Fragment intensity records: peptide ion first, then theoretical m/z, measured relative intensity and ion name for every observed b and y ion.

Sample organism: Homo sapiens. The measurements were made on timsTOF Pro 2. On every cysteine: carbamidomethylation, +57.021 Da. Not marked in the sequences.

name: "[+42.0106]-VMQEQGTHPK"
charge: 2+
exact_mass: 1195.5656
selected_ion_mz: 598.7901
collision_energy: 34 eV
MZ: [244.166, 381.224, 482.272, 539.294, 667.352, 796.395, 924.453, 1055.494]
height: [6, 25, 17, 100, 7, 33, 6, 16]
ion: ["y_2", "y_3", "y_4", "y_5", "y_6", "y_7", "y_8", "y_9"]

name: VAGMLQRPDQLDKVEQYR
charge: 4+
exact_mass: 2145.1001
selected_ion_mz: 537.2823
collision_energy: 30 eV
MZ: [411.727, 466.241, 595.283, 694.352, 822.447, 837.932, 894.474, 937.474, 988.505, 1178.616]
height: [100, 73, 24, 24, 54, 48, 43, 39, 37, 26]
ion: ["y_6++", "y_3", "y_4", "y_5", "y_6", "y_13++", "y_14++", "y_7", "y_16++", "y_9"]

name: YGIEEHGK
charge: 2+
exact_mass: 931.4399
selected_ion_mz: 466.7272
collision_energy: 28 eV
MZ: [334.176, 341.193, 470.236, 599.278, 712.362, 769.384]
height: [17, 97, 62, 35, 45, 100]
ion: ["b_3", "y_3", "y_4", "y_5", "y_6", "y_7"]

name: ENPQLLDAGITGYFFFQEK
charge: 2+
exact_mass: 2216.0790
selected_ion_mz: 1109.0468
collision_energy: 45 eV
MZ: [244.093, 404.214, 551.282, 582.288, 695.372, 810.399, 845.419, 1008.483, 1065.504, 1152.589, 1166.552, 1279.636, 1336.657, 1407.694, 1522.721]
height: [83, 41, 100, 96, 45, 16, 54, 35, 45, 38, 32, 67, 61, 14, 14]
ion: ["b_2", "y_3", "y_4", "b_5", "b_6", "b_7", "y_6", "y_7", "y_8", "b_11", "y_9", "y_10", "y_11", "y_12", "y_13"]

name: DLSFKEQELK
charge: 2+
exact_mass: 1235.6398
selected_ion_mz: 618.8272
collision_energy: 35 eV
MZ: [229.118, 774.436, 848.415, 977.457, 1008.536]
height: [81, 41, 100, 81, 41]
ion: ["b_2", "y_6", "b_7", "b_8", "y_8"]

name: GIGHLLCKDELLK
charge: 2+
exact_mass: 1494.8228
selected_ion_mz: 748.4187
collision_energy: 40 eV
MZ: [260.197, 365.193, 373.281, 478.277, 502.324, 591.361, 617.350, 751.392, 879.487, 905.476, 994.514, 1018.560, 1123.556, 1131.644, 1236.641]
height: [21, 72, 100, 48, 34, 17, 97, 40, 83, 17, 62, 67, 83, 24, 83]
ion: ["y_2", "b_4", "y_3", "b_5", "y_4", "b_6", "y_5", "b_7", "b_8", "y_7", "b_9", "y_8", "b_10", "y_9", "b_11"]